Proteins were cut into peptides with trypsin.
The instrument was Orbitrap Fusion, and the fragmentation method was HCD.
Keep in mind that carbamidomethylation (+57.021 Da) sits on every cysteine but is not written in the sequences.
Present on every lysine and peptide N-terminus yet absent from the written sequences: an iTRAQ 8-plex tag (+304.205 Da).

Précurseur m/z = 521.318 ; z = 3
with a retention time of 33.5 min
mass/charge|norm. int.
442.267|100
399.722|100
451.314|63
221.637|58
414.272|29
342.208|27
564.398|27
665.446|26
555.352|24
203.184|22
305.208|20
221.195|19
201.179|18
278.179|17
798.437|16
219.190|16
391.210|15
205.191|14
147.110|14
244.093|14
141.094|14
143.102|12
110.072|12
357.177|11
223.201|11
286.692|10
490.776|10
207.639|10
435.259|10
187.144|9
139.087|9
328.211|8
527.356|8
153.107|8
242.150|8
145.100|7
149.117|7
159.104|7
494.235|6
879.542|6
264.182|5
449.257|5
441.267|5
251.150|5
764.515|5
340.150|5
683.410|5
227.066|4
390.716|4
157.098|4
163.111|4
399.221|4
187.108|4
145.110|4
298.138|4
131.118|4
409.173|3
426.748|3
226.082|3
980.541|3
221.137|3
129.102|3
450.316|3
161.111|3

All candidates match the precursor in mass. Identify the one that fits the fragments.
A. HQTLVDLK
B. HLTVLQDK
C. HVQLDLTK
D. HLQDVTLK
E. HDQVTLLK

Choice D (HLQDVTLK). b and y ions that find a matching peak: 4 for A, 5 for B, 5 for C, 14 for D and 4 for E.

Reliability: 0.99
Fragment assignments:
ion	m/z
b1	442.267
b4^2+	399.722
y1	451.314
b1^2+	221.637
a1	414.272
b3^2+	342.208
y2	564.398
y3	665.446
b2	555.352
b2^2+	278.179
b4	798.437
b4-NH3^2+	391.210
internal QD	244.093
imm(H)	110.072
internal LQD	357.177
b6-H2O^2+	490.776
a2	527.356
internal LQ	242.150
y5	879.542
b5^2+	449.257
y4	764.515
b3	683.410
b4-H2O^2+	390.716
b6-H2O	980.541